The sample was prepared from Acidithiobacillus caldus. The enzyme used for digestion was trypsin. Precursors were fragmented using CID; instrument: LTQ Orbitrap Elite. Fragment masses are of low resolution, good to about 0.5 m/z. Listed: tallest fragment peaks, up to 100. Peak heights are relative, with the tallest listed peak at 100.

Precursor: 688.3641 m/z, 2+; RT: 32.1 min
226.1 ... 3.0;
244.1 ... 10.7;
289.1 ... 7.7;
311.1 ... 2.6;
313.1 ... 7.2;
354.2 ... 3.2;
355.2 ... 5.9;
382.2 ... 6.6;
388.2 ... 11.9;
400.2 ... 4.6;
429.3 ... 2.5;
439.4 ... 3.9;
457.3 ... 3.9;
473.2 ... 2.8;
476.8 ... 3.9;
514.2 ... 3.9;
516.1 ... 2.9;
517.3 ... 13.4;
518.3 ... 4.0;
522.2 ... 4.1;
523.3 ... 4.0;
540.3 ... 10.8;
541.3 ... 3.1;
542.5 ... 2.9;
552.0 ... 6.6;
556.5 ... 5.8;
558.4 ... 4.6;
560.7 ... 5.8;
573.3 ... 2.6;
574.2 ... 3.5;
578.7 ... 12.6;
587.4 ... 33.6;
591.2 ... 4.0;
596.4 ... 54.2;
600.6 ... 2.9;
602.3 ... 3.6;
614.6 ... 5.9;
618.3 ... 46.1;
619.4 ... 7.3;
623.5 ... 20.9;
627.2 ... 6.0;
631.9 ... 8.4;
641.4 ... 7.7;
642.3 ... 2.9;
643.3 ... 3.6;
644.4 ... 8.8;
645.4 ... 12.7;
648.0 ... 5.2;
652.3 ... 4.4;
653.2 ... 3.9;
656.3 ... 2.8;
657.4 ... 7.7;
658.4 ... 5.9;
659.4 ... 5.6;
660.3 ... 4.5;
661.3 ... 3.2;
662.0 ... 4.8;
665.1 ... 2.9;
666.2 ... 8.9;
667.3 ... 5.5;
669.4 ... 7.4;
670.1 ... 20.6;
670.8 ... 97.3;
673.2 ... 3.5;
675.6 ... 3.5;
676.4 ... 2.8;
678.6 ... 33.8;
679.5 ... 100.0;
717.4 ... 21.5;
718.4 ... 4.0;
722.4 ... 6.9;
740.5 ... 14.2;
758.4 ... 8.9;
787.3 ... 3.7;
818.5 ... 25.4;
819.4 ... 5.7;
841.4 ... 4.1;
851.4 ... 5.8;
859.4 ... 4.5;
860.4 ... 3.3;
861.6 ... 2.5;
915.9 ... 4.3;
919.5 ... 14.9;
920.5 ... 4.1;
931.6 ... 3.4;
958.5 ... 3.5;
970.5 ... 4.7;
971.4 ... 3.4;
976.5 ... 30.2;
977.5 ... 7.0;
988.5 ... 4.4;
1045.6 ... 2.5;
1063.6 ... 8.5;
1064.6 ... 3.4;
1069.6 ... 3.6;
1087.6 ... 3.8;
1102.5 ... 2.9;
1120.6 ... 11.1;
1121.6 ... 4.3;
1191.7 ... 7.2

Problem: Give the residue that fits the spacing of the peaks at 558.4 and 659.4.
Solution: The two peaks differ by 101.0; this matches threonine (T), residue mass 101.0.

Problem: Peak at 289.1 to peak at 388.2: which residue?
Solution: The distance between the peaks is 99.1, which fits the residue mass of valine (V), 99.1.

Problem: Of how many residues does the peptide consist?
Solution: 14 residues.

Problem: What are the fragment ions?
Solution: 289.1 (y2), 313.1 (b4), 382.2 (b5-H2O), 388.2 (y3), 400.2 (b5), 429.3 (a6), 457.3 (b6), 517.3 (y4), 518.3 (y4+i), 540.3 (b7-H2O), 541.3 (b7-H2O+i), 558.4 (b7), 587.4 (y12-H2O^2), 596.4 (y12^2), 618.3 (y5), 619.4 (y5+i), 631.9 (y13^2), 641.4 (b8-H2O), 642.3 (b8-H2O+i), 659.4 (b8), 679.5 (p-H2O^2), 717.4 (y6), 718.4 (y6+i), 740.5 (b9-H2O), 758.4 (b9), 818.5 (y7), 819.4 (y7+i), 841.4 (b10-H2O), 859.4 (b10), 919.5 (y8), 920.5 (y8+i), 958.5 (y9-H2O), 970.5 (b11-H2O), 971.4 (b11-H2O+i), 976.5 (y9), 977.5 (y9+i), 988.5 (b11), 1045.6 (y10-H2O), 1063.6 (y10), 1064.6 (y10+i), 1069.6 (b12-H2O), 1087.6 (b12), 1102.5 (y11-H2O), 1120.6 (y11), 1121.6 (y11+i), 1191.7 (y12)

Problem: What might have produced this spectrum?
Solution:
1. IAAGSGTTVTEVNR (near certain, 99%)

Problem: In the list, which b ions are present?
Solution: b4, b5, b6, b7, b8, b9, b10, b11 and b12.

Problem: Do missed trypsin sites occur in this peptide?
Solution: No.